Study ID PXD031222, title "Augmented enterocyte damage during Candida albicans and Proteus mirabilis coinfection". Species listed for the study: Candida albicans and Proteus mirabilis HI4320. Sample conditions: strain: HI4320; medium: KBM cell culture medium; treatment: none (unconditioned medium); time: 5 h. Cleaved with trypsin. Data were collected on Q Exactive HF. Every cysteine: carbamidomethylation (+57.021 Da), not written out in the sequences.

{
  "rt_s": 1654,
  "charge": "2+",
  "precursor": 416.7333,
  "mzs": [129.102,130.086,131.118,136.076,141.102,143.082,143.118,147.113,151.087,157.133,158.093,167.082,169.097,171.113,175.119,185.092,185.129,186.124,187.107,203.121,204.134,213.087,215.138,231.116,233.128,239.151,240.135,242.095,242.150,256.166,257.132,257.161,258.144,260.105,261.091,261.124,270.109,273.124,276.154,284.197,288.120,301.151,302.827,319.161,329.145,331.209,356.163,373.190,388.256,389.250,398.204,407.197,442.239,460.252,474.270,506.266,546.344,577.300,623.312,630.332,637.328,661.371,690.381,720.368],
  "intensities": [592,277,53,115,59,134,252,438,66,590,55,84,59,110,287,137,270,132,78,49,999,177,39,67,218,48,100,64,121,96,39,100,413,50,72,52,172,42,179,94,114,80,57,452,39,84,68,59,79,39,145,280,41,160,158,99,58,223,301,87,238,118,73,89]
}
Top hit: AALAVMEK
Probability correct: 70%
Next best: AAIAVMEK [30%]
Leucine and isoleucine cannot be told apart here.
Assigned peaks (first sequence):
| m/z | ion |
|---|---|
| 147.113 | y(1) |
| 276.154 | y(2) |
| 407.197 | y(3) |
| 506.266 | y(4) |
| 577.300 | y(5) |
| 690.381 | y(6) |
| 143.082 | b(2) |
| 256.166 | b(3) |
| 129.102 | y(1)-H2O |
| 130.086 | y(1)-NH3 |
| 258.144 | y(2)-H2O |
| 284.197 | internal LAV |